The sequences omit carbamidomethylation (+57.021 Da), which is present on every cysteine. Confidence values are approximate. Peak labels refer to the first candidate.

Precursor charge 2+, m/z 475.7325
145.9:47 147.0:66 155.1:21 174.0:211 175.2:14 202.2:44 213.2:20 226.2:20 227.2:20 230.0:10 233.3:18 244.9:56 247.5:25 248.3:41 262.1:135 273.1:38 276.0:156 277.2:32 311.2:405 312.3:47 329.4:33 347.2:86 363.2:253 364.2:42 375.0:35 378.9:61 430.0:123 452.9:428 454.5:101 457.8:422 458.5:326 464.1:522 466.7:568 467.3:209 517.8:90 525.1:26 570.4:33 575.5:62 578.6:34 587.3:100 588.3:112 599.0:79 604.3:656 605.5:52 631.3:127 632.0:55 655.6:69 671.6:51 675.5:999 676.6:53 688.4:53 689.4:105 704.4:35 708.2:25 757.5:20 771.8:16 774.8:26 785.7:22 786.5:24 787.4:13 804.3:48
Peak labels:
147.0: y1 +K
262.1: y2 +D
363.2: y3 +T
604.3: y5 +QL
675.5: y6 +A
276.0: b2 +GW(+31.99)
347.2: b3 +A
588.3: b5 +QL
689.4: b6 +T
804.3: b7 +D
587.3: y5-NH3
466.7: p-H2O++
364.2: y3 iso1
676.6: y6 iso1
Matches:
#1 GW(+31.99)AQLTDK, probability 90%
PTMs: dioxidation on W2; Molecular formula: C41H63N11O15; Mass error: -0.1 ppm; Explained intensity: 44%; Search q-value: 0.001; Source protein: U5 small nuclear ribonucleoprotein 200 kDa helicase (SNRNP200, O75643); Location: 1103-1110; Species: Homo sapiens; Neutral mass: 949.450 Da

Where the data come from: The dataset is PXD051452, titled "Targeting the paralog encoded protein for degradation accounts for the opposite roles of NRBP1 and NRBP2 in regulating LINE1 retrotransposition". Sample: Homo sapiens. The protease here was trypsin. MS2 resolution: low (0.5 m/z tolerance).